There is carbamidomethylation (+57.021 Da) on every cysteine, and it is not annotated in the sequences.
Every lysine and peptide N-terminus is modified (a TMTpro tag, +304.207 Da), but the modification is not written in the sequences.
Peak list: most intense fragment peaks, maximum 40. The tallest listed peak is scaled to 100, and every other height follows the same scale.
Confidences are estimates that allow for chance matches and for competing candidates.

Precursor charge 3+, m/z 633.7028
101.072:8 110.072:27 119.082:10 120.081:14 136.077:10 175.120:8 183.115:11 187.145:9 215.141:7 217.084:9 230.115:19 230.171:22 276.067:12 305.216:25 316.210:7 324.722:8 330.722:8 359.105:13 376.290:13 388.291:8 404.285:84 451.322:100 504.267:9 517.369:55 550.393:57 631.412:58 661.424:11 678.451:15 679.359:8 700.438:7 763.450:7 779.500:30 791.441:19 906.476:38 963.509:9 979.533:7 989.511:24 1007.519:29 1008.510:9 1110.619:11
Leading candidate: VLNCDTITQVK
ID confidence: confident
Modifications: only the fixed ones
Precursor mass error: +3.9 ppm
Share of listed intensity explained: 75%
Backbone bonds with an ion: 10 of 10
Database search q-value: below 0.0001
Protein: Plexin-A2 (Plxna2, P70207)
Labelled peaks: 101.072 -> Imm-Q; 187.145 -> TI-CO internal; 215.141 -> TI internal; 217.084 -> DT internal; 230.115 -> TQ internal; 276.067 -> CD internal; 305.216 -> intact tag; 376.290 -> a1; 404.285 -> b1; 451.322 -> y1; 517.369 -> b2; 550.393 -> y2; 631.412 -> b3; 661.424 -> y3-NH3; 678.451 -> y3; 763.450 -> a4; 779.500 -> y4; 791.441 -> b4; 906.476 -> b5; 989.511 -> b6-H2O; 1007.519 -> b6

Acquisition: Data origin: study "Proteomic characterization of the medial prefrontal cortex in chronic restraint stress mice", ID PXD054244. Source organism: Mus musculus. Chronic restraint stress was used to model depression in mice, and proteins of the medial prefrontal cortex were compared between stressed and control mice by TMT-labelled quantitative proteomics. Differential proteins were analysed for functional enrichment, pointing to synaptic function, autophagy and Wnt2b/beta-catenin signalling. Sample details: material: medial prefrontal cortex. The digestion used trypsin. Instrument = Orbitrap Fusion Lumos.